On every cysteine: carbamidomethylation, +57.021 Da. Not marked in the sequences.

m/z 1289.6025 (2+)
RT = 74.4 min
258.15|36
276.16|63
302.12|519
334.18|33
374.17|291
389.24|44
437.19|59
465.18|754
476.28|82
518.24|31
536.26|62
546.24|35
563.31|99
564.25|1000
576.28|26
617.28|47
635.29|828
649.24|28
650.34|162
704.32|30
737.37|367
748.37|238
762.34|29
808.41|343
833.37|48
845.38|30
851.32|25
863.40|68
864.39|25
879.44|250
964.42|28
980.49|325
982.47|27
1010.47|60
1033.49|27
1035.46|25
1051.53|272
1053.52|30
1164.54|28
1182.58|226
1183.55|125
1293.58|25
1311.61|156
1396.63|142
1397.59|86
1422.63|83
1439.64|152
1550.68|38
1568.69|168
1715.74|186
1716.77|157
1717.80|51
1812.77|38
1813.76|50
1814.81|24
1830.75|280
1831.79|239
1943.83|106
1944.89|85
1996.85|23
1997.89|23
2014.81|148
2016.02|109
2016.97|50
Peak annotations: 276.16: y(2) +EK, 389.24: y(3) +L, 476.28: y(4) +S, 563.31: y(5) +S, 650.34: y(6) +S, 737.37: y(7) +S, 808.41: y(8) +A, 879.44: y(9) +A, 980.49: y(10) +T, 1051.53: y(11) +A, 1182.58: y(12) +M, 1311.61: y(13) +E, 302.12: b(2) +[Formyl]-LC, 465.18: b(3) +Y, 564.25: b(4) +V, 635.29: b(5) +A, 748.37: b(6) +L, 863.40: b(7) +D, 1010.47: b(8) +F, 1396.63: b(11) +EQE, 258.15: y(2)-H2O, 546.24: b(4)-H2O, 617.28: b(5)-H2O, 845.38: b(7)-H2O, 1997.89: b(18)-H2O, 437.19: a(3), 536.26: a(4), 982.47: a(8), 334.18: internal-YVA
Proposed peptide: [Formyl]-LCYVALDFEQEMATAASSSSLEK (highly likely, 90%)
Chemical formula: C110H172N26O41S2
Calculated monoisotopic mass: 2577.1615 Da
Matched intensity: 69%
Backbone bonds with an ion: 19 of 22
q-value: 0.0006
Order not shown by the fragments: L1-C2, E9-Q10, E22-K23

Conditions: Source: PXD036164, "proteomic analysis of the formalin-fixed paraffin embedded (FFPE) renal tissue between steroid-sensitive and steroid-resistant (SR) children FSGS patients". Sample: Homo sapiens. Conditions of this sample: material: kidney biopsy, formalin-fixed paraffin-embedded; clinical group: focal segmental glomerulosclerosis (children). Protease for the digest: trypsin. Instrument = Q Exactive HF; fragmentation = HCD.